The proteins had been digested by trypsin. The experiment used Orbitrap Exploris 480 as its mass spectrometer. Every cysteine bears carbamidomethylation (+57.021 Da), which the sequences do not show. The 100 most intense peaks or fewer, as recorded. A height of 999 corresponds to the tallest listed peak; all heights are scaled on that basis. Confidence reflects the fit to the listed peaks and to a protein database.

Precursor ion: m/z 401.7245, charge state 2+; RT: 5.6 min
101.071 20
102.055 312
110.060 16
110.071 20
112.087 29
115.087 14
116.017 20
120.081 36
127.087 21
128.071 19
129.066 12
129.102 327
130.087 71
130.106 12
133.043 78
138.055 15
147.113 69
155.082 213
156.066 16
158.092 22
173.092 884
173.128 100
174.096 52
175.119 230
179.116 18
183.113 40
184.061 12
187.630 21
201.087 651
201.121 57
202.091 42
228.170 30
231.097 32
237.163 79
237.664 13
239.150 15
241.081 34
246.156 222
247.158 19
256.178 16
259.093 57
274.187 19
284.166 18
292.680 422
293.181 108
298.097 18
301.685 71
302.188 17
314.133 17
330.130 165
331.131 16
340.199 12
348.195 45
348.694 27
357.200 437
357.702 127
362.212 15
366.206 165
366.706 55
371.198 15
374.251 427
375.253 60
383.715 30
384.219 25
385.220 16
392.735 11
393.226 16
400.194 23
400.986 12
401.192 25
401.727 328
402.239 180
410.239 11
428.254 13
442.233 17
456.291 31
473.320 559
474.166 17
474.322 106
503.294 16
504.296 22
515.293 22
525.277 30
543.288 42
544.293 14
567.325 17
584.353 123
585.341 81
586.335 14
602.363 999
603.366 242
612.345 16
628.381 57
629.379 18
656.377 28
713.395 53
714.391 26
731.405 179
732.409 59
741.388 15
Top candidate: AEEVKAR, probability 0.99
Modifications: none | Error: -0.0 ppm | Cleavages seen: 6 of 6 | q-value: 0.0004 | Cleavage: one end was not made by the enzyme | Order not shown by the fragments: none
Marked peaks: 102.055 imm(E); 112.087 imm(R-NH3); 158.092 y1-NH3; 173.092 a2; 174.096 a2 M+1; 175.119 y1; 201.087 b2; 202.091 b2 M+1; 228.170 int VK; 231.097 int EE-CO; 237.163 y4(2+); 237.664 y4(2+) M+1; 241.081 int EE-H2O; 246.156 y2; 247.158 y2 M+1; 259.093 int EE; 292.680 y5-H2O(2+); 293.181 y5-H2O(2+) M+1; 301.685 y5(2+); 302.188 y5(2+) M+1; 330.130 b3; 331.131 b3 M+1; 357.200 y6-H2O(2+); 357.702 y6-H2O(2+) M+1; 366.206 y6(2+); 366.706 y6(2+) M+1; 374.251 y3; 375.253 y3 M+1; 401.727 precursor(2+); 456.291 y4-NH3; 473.320 y4; 474.322 y4 M+1; 584.353 y5-H2O; 585.341 y5-NH3; 602.363 y5; 603.366 y5 M+1; 713.395 y6-H2O; 731.405 y6; 732.409 y6 M+1